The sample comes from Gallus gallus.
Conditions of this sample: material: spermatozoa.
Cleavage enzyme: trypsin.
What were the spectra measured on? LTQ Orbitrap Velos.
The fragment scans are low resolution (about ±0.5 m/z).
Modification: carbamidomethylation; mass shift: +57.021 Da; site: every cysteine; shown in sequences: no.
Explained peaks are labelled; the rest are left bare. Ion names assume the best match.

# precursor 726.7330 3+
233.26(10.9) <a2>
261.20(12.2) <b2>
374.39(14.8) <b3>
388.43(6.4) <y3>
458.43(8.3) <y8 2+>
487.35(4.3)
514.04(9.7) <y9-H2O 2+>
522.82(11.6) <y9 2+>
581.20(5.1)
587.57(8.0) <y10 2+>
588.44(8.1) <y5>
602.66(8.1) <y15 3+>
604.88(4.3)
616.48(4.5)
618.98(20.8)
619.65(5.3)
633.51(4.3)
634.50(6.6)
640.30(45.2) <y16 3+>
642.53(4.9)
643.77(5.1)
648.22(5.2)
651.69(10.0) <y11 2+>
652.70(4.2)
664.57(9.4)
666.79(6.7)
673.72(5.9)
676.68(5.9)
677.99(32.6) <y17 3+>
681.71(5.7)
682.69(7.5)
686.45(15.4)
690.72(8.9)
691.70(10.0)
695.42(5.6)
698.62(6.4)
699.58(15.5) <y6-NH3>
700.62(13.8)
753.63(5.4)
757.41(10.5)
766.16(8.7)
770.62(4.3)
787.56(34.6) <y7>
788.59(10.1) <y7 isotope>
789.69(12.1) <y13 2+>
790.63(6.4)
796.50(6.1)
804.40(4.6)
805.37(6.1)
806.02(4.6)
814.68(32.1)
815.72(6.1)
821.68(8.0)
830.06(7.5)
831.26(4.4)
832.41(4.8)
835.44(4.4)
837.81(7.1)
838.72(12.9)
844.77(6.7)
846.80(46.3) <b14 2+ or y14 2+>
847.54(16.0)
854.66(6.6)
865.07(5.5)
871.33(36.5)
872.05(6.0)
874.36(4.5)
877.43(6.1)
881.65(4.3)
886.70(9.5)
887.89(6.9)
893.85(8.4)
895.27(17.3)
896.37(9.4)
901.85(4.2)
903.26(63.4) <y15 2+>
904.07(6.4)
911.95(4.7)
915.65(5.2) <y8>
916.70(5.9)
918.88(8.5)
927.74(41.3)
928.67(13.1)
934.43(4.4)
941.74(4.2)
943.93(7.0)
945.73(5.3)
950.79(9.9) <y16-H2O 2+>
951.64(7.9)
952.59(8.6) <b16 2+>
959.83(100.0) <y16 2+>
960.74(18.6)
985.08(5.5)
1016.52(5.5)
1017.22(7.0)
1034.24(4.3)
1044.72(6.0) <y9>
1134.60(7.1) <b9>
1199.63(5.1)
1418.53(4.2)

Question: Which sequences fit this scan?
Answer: FLLINKM[+15.9949]EEEKAQTVLQK
Probability correct: 99%